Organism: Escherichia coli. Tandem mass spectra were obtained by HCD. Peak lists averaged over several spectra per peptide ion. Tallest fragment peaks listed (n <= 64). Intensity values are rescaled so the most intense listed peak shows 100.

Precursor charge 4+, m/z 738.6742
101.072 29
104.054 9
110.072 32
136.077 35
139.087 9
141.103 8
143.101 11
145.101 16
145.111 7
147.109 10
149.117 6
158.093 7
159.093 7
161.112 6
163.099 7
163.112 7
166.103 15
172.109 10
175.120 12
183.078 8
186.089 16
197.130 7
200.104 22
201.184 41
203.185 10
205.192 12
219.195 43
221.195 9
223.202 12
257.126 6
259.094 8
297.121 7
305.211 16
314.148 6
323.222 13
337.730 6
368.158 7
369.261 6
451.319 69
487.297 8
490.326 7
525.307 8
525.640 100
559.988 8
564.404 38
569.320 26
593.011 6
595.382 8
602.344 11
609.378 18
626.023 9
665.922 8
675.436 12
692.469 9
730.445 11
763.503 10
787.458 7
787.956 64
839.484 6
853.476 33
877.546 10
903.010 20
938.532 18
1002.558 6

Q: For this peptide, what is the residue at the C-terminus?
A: Lysine, i.e. K.

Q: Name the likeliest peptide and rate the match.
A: [iTRAQ8plex]-K[iTRAQ8plex]IETHLEDMVAQANAQLK[iTRAQ8plex]
P(correct): 99%

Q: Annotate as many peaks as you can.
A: {"y1": 451.32, "y2": 564.40, "y3": 692.47, "y4": 763.50, "y5": 877.55, "b1 2+": 369.26, "b3 2+": 490.33, "b5 2+": 609.38, "b6 2+": 665.92, "b7 2+": 730.45, "b7 3+": 487.30, "b8 2+": 787.96, "b8 3+": 525.64, "b9 2+": 853.48, "b9 3+": 569.32, "b10 2+": 903.01, "b10 3+": 602.34, "b11 2+": 938.53, "b11 3+": 626.02, "b12 2+": 1002.56, "y3-NH3": 675.44, "int AN-CO": 158.09, "int AQ-CO": 172.11, "int AN": 186.09, "int AQ": 200.10, "int ANA": 257.13, "int QAN": 314.15, "int ETH": 368.16, "Q immonium": 101.07, "M immonium": 104.05, "H immonium": 110.07, "tag ion": 305.21}

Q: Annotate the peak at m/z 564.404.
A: The annotation at m/z 564.404 is y2, which stands for the last 2 residues (LK), charge 1+.

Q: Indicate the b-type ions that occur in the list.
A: b1, b3, b5, b6, b7, b8, b9, b10, b11 and b12.